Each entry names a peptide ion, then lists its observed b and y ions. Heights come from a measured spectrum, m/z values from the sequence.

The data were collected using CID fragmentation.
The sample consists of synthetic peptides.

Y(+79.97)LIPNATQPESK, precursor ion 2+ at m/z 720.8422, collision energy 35
357.121; 20 [b_2]
363.187; 1 [y_3]
460.240; 16 [y_4]
470.205; 20 [b_3]
486.243; 6 [y_9(2+)]
542.785; 8 [y_10(2+)]
588.299; 6 [y_5]
599.327; 2 [y_11(2+)]
681.301; 4 [b_5]
689.346; 11 [y_6]
752.338; 2 [b_6]
760.384; 2 [y_7]
853.386; 1 [b_7]
971.479; 100 [y_9]
981.444; 11 [b_8]
1084.563; 4 [y_10]
1197.647; 1 [y_11]
1207.539; 1 [b_10]
1294.572; 1 [b_11]

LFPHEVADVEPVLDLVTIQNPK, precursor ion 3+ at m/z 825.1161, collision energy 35
243.637; 1 [y_4(2+)]
244.166; 5 [y_2]
300.179; 2 [y_5(2+)]
312.661; 2 [b_5(2+)]
358.213; 41 [b_3]
400.237; 2 [y_7(2+)]
455.227; 2 [b_8(2+)]
456.779; 1 [y_8(2+)]
486.267; 37 [y_4]
495.271; 3 [b_4]
504.761; 2 [b_9(2+)]
514.293; 2 [y_9(2+)]
569.282; 5 [b_10(2+)]
570.835; 3 [y_10(2+)]
599.351; 49 [y_5]
617.809; 5 [b_11(2+)]
620.369; 1 [y_11(2+)]
624.314; 3 [b_5]
667.343; 16 [b_12(2+)]
668.895; 15 [y_12(2+)]
700.399; 68 [y_6]
723.382; 4 [b_6]
723.885; 18 [b_13(2+)]
733.417; 10 [y_13(2+)]
781.398; 28 [b_14(2+)]
782.951; 18 [y_14(2+)]
794.420; 11 [b_7]
799.467; 38 [y_7]
837.940; 21 [b_15(2+)]
840.464; 1 [y_15(2+)]
875.983; 1 [y_16(2+)]
887.475; 51 [b_16(2+)]
909.446; 4 [b_8]
912.551; 12 [y_8]
937.999; 45 [b_17(2+)]
990.038; 1 [y_18(2+)]
994.541; 40 [b_18(2+)]
1008.515; 10 [b_9]
1027.578; 16 [y_9]
1058.570; 100 [y_19(2+)]
1107.094; 8 [y_20(2+)]
1115.591; 40 [b_20(2+)]
1137.557; 19 [b_10]
1140.662; 7 [y_10]
1164.118; 2 [b_21(2+)]
1180.628; 1 [y_21(2+)]
1239.731; 2 [y_11]
1333.679; 6 [b_12]
1336.783; 2 [y_12]
1446.763; 2 [b_13]

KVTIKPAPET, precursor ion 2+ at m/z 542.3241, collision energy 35
228.171; 11 [b_2]
329.218; 3 [b_3]
346.161; 24 [y_3]
369.747; 1 [b_7(2+)]
417.198; 3 [y_4]
418.274; 5 [b_8(2+)]
442.302; 20 [b_4]
478.277; 3 [y_9(2+)]
482.795; 54 [b_9(2+)]
514.251; 30 [y_5]
570.397; 16 [b_5]
642.346; 20 [y_6]
667.450; 1 [b_6]
738.487; 34 [b_7]
755.430; 13 [y_7]
835.540; 2 [b_8]
856.477; 100 [y_8]
955.546; 55 [y_9]
964.583; 5 [b_9]

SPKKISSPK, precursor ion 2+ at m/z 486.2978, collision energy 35
147.113; 1 [y_1]
185.092; 7 [b_2]
244.166; 16 [y_2]
277.687; 1 [b_5(2+)]
313.187; 14 [b_3]
330.208; 1 [y_6(2+)]
331.198; 7 [y_3]
364.719; 6 [b_7(2+)]
394.255; 100 [y_7(2+)]
413.245; 6 [b_8(2+)]
418.230; 10 [y_4]
441.282; 6 [b_4]
442.782; 31 [y_8(2+)]
531.314; 32 [y_5]
554.366; 8 [b_5]
641.398; 12 [b_6]
659.409; 66 [y_6]
728.430; 17 [b_7]
787.504; 17 [y_7]
825.483; 3 [b_8]

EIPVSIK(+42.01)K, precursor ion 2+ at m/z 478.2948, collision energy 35
243.134; 11 [b_2]
317.218; 4 [y_2]
357.231; 100 [y_6(2+)]
430.302; 2 [y_3]
517.334; 10 [y_4]
616.403; 1 [y_5]
713.456; 41 [y_6]

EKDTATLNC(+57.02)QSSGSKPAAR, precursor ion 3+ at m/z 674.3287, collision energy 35
258.145; 4 [b_2]
271.674; 4 [y_5(2+)]
343.701; 4 [y_7(2+)]
373.172; 6 [b_3]
387.217; 4 [y_8(2+)]
414.246; 32 [y_4]
430.733; 13 [y_9(2+)]
474.219; 1 [b_4]
494.762; 5 [y_10(2+)]
517.235; 1 [b_9(2+)]
542.341; 4 [y_5]
545.257; 8 [b_5]
574.777; 23 [y_11(2+)]
581.264; 16 [b_10(2+)]
624.780; 6 [b_11(2+)]
629.373; 17 [y_6]
631.799; 58 [y_12(2+)]
646.304; 12 [b_6]
668.296; 61 [b_12(2+)]
686.394; 6 [y_7]
688.341; 16 [y_13(2+)]
738.865; 100 [y_14(2+)]
740.323; 3 [b_14(2+)]
759.388; 3 [b_7]
773.426; 10 [y_8]
774.383; 53 [y_15(2+)]
804.370; 4 [b_15(2+)]
824.907; 43 [y_16(2+)]
852.896; 3 [b_16(2+)]
860.458; 10 [y_9]
873.431; 12 [b_8]
882.421; 94 [y_17(2+)]
888.415; 8 [b_17(2+)]
923.934; 3 [b_18(2+)]
946.468; 9 [y_18(2+)]
988.517; 4 [y_10]
1148.548; 3 [y_11]

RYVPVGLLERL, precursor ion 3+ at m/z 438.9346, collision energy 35
132.102; 5 [y_1]
258.650; 25 [b_4(2+)]
265.668; 17 [y_4(2+)]
288.203; 4 [y_2]
308.184; 21 [b_5(2+)]
322.211; 20 [y_5(2+)]
336.695; 24 [b_6(2+)]
350.721; 38 [y_6(2+)]
393.237; 100 [b_7(2+)]
400.255; 14 [y_7(2+)]
417.246; 73 [y_3]
419.240; 11 [b_3]
448.782; 7 [y_8(2+)]
449.779; 31 [b_8(2+)]
514.300; 7 [b_9(2+)]
516.293; 2 [b_4]
530.330; 92 [y_4]
592.351; 29 [b_10(2+)]
615.361; 24 [b_5]
643.414; 4 [y_5]
672.383; 41 [b_6]
700.435; 18 [y_6]
785.467; 20 [b_7]
799.504; 5 [y_7]

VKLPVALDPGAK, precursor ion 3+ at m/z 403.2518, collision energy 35
171.131; 2 [b_3(2+)]
186.616; 6 [y_4(2+)]
219.657; 3 [b_4(2+)]
228.171; 22 [b_2]
244.129; 4 [y_5(2+)]
269.192; 32 [b_5(2+)]
275.171; 4 [y_3]
300.671; 82 [y_6(2+)]
304.710; 30 [b_6(2+)]
336.190; 86 [y_7(2+)]
341.255; 6 [b_3]
361.252; 72 [b_7(2+)]
372.224; 99 [y_4]
385.724; 43 [y_8(2+)]
418.766; 61 [b_8(2+)]
434.250; 4 [y_9(2+)]
438.307; 19 [b_4]
467.292; 9 [b_9(2+)]
487.251; 100 [y_5]
490.792; 39 [y_10(2+)]
495.803; 7 [b_10(2+)]
531.321; 3 [b_11(2+)]
537.376; 58 [b_5]
554.840; 18 [y_11(2+)]
600.335; 78 [y_6]
608.413; 54 [b_6]
671.372; 74 [y_7]
721.497; 2 [b_7]
836.524; 1 [b_8]

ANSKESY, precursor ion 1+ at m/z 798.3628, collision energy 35
273.119; 5 [b_3]
401.214; 11 [b_4]
526.251; 15 [y_4]
530.257; 100 [b_5]
613.283; 36 [y_5]
617.289; 62 [b_6]
727.326; 4 [y_6]

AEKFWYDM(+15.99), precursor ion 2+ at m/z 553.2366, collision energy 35
166.053; 9 [y_1]
201.087; 22 [b_2]
281.080; 39 [y_2]
329.182; 14 [b_3]
444.144; 100 [y_3]
453.197; 1 [y_6(2+)]
476.250; 33 [b_4]
517.718; 17 [y_7(2+)]
630.223; 29 [y_4]
662.330; 79 [b_5]
777.291; 64 [y_5]
825.393; 56 [b_6]
905.386; 60 [y_6]
940.420; 33 [b_7]
1034.429; 2 [y_7]

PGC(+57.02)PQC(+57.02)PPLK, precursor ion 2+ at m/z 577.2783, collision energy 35
315.112; 37 [b_3]
357.250; 3 [y_3]
412.165; 2 [b_4]
420.226; 9 [y_7(2+)]
454.302; 26 [y_4]
500.241; 46 [y_8(2+)]
528.752; 3 [y_9(2+)]
540.224; 7 [b_5]
614.333; 11 [y_5]
700.254; 13 [b_6]
742.392; 4 [y_6]
797.307; 2 [b_7]
839.444; 100 [y_7]
999.475; 5 [y_8]
1007.444; 9 [b_9]
1056.496; 8 [y_9]

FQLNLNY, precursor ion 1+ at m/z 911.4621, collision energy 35
276.134; 6 [b_2]
296.124; 4 [y_2]
389.218; 9 [b_3]
409.208; 4 [y_3]
503.261; 25 [b_4]
523.251; 13 [y_4]
616.345; 100 [b_5]
636.335; 29 [y_5]
730.388; 89 [b_6]
764.394; 5 [y_6]